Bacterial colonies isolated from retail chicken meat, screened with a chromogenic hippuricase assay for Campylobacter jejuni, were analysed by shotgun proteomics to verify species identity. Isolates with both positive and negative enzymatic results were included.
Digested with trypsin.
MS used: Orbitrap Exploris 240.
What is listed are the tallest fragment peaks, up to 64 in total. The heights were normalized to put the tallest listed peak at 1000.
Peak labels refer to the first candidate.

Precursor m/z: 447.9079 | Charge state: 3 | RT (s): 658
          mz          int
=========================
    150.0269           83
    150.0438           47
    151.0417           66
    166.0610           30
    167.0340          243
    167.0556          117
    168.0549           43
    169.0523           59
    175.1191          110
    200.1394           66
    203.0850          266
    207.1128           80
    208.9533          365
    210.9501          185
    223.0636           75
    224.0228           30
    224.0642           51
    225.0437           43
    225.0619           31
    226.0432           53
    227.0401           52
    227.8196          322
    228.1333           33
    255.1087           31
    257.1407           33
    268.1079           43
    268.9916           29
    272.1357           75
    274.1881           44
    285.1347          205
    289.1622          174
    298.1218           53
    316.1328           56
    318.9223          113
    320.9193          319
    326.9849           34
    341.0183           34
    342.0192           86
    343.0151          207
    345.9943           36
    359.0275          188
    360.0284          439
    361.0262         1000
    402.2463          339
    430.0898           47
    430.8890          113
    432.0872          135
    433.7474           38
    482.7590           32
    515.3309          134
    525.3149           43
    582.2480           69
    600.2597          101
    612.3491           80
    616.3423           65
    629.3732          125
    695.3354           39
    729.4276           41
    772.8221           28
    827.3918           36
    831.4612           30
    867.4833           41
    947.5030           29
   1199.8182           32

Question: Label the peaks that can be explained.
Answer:
402.2463 y3
285.1347 b2
289.1622 y2
515.3309 y4
629.3732 y5
175.1191 y1
600.2597 b5
612.3491 y5-NH3
272.1357 y2-NH3
582.2480 b5-H2O
316.1328 PMS internal
298.1218 PMS-H2O internal
695.3354 b6-H2O
827.3918 b7
257.1407 a2

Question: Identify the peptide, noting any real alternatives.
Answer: FHPMSLNILNR, 99%

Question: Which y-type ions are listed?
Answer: y1, y2, y3, y4 and y5.